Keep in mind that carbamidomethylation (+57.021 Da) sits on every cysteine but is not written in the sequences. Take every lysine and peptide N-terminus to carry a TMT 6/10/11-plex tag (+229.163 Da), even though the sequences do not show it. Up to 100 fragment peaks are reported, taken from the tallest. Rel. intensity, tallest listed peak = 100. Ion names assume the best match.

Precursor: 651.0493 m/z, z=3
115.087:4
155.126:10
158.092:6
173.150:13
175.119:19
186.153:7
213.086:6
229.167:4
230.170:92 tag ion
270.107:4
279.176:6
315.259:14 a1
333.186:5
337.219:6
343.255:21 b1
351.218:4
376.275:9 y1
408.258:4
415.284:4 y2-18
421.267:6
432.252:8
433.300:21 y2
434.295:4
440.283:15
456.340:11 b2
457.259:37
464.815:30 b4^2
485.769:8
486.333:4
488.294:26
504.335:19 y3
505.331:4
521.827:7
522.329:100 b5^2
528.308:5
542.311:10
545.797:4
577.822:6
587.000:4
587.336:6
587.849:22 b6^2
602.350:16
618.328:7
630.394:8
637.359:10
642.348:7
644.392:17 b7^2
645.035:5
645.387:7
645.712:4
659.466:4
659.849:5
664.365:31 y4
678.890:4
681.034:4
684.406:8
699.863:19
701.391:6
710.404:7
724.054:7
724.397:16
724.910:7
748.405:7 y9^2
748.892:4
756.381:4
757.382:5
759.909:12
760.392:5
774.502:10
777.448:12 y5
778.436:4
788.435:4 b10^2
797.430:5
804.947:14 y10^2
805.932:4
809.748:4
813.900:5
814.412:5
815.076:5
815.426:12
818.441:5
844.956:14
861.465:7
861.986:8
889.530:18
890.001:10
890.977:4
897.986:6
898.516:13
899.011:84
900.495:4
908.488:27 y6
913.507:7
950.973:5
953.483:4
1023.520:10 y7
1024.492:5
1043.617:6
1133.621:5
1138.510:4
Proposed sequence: IIKDDMLCAGK (99%)
Elemental formula: C77[13C]12H154N17[15N]3O23S2
Calculated monoisotopic mass: 1950.1251 Da
Explained intensity: 40%
Precursor neutral mass: 1950.126 Da

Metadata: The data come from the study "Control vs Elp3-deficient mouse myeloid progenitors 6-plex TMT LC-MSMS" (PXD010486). Organism(s): Mus musculus. The sample: material: bone marrow myeloid progenitor cells (Lineage- Sca1- Kit+); genotypes mixed: control (Elp3 floxed) and Elp3-deficient (Elp3 floxed vav-iCre), 3 each. Proteins were subjected to digestion with trypsin. Run on Q Exactive.